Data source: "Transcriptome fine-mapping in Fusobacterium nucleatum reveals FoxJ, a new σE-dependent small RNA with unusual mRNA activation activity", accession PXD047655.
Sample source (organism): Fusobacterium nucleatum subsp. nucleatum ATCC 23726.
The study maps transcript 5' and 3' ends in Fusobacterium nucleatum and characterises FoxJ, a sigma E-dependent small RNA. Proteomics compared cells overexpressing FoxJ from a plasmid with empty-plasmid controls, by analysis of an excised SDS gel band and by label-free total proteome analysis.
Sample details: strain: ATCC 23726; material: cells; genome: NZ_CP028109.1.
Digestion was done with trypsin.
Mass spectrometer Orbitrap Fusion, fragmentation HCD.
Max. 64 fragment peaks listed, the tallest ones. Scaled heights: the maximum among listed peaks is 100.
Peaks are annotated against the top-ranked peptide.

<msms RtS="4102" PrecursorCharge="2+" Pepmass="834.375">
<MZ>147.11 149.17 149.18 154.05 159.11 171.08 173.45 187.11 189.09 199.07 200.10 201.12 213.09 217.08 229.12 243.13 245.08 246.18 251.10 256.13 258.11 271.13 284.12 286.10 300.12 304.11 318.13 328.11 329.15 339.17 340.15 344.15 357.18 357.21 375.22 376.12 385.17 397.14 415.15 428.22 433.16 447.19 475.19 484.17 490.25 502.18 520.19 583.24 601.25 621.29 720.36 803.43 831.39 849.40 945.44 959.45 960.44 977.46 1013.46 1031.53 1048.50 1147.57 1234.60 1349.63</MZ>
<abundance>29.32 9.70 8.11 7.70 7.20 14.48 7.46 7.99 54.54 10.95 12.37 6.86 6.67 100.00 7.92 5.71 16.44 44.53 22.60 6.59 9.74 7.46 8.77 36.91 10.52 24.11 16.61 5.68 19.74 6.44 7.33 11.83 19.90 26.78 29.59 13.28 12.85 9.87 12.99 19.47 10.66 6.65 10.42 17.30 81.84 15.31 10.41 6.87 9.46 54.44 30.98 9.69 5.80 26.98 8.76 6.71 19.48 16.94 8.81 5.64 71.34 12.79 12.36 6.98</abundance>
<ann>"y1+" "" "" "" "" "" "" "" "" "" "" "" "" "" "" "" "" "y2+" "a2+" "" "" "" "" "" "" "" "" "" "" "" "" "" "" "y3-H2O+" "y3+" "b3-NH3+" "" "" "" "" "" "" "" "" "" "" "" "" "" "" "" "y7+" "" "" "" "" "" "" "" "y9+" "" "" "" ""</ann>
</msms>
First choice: DYNDEDINSLNEVK, probability 90%
Chemical formula: C69H106N18O30; Monoisotopic mass: 1666.7322 Da; Matched intensity: 16%; Organism: Fusobacterium nucleatum